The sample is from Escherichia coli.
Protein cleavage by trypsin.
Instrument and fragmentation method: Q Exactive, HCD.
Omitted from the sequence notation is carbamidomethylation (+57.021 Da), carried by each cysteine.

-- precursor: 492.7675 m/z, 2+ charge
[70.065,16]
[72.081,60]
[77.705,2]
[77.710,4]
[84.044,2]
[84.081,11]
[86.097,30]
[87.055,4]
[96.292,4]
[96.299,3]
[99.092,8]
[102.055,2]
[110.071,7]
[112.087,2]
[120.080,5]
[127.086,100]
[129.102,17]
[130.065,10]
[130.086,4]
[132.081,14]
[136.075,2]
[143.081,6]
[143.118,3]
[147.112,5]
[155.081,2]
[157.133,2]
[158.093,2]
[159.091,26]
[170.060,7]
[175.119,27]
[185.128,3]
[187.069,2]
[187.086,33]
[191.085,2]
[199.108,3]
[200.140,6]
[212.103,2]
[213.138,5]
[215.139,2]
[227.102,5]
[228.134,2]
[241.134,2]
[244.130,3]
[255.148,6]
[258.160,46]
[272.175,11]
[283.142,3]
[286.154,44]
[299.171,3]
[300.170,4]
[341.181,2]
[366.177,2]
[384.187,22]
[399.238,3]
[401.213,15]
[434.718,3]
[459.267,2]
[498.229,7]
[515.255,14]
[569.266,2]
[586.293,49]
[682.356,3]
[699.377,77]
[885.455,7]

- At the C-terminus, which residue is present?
  Arginine (R).

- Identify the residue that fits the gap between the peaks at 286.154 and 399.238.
  The residue matching the gap of 113.084 is leucine or isoleucine (L/I), residue mass 113.084.

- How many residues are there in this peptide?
  8 amino acid residues.

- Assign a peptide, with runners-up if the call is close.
  VWLANPER (prob. 0.99)

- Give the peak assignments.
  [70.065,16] immonium P
[72.081,60] immonium V
[77.705,2] ?
[77.710,4] ?
[84.044,2] immonium E-H2O
[84.081,11] ?
[86.097,30] immonium L/I
[87.055,4] immonium N
[96.292,4] ?
[96.299,3] ?
[99.092,8] ?
[102.055,2] immonium E
[110.071,7] ?
[112.087,2] immonium R-NH3
[120.080,5] ?
[127.086,100] ?
[129.102,17] ?
[130.065,10] ?
[130.086,4] ?
[132.081,14] ?
[136.075,2] ?
[143.081,6] ?
[143.118,3] ?
[147.112,5] ?
[155.081,2] ?
[157.133,2] int. LA-CO
[158.093,2] y1-NH3
[159.091,26] immonium W
[170.060,7] ?
[175.119,27] y1
[185.128,3] int. LA
[187.069,2] ?
[187.086,33] ?
[191.085,2] ?
[199.108,3] int. PE-CO
[200.140,6] ?
[212.103,2] int. NP
[213.138,5] ?
[215.139,2] ?
[227.102,5] int. PE
[228.134,2] ?
[241.134,2] ?
[244.130,3] ?
[255.148,6] ?
[258.160,46] a2
[272.175,11] int. WL-CO
[283.142,3] ?
[286.154,44] b2
[299.171,3] int. LAN
[300.170,4] int. WL
[341.181,2] ?
[366.177,2] ?
[384.187,22] y3-NH3
[399.238,3] b3
[401.213,15] y3
[434.718,3] y7-NH3²⁺
[459.267,2] ?
[498.229,7] y4-NH3
[515.255,14] y4
[569.266,2] y5-NH3
[586.293,49] y5
[682.356,3] y6-NH3
[699.377,77] y6
[885.455,7] y7

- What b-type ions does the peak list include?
  b2 and b3.